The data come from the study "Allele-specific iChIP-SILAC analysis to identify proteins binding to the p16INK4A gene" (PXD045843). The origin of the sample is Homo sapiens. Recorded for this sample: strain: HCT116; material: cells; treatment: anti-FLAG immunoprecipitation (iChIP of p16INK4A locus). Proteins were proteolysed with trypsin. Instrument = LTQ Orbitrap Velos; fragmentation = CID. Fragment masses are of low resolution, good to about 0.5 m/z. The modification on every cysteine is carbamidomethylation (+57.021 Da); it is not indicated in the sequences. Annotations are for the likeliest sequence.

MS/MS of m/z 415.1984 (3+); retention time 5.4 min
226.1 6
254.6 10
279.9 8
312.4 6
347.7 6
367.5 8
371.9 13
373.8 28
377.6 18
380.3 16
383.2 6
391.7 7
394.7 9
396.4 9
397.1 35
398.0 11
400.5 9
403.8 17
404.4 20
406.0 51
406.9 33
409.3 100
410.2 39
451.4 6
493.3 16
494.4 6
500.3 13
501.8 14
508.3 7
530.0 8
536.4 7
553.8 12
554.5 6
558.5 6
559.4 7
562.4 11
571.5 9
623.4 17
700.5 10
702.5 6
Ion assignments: 409.3 is precursor-H2O³⁺ | 397.1 is b7²⁺ | 623.4 is y5 | 493.3 is b4 | 380.3 is b3 | 553.8 is y9²⁺ | 508.3 is y4 | 451.4 is y3 | 494.4 is b4 iso1 | 312.4 is y5²⁺
Suggested sequence: HNQLQDGHER[+10.0083]
Probability correct: 0.99
Not ruled out: none found
Modified residues: a heavy SILAC label on R10
Molecular formula: C43[13C]6H76N16[15N]4O18
Error: +0.4 ppm
Source protein: SWI/SNF-related matrix-associated actin-dependent regulator of chromatin subfamily D member 2 (SMARCD2, Q92925)
Protein positions: 341-350
Organism: Homo sapiens
Measured neutral mass: 1242.573 Da
Stretches of unproven order: N2-Q3, H8-R10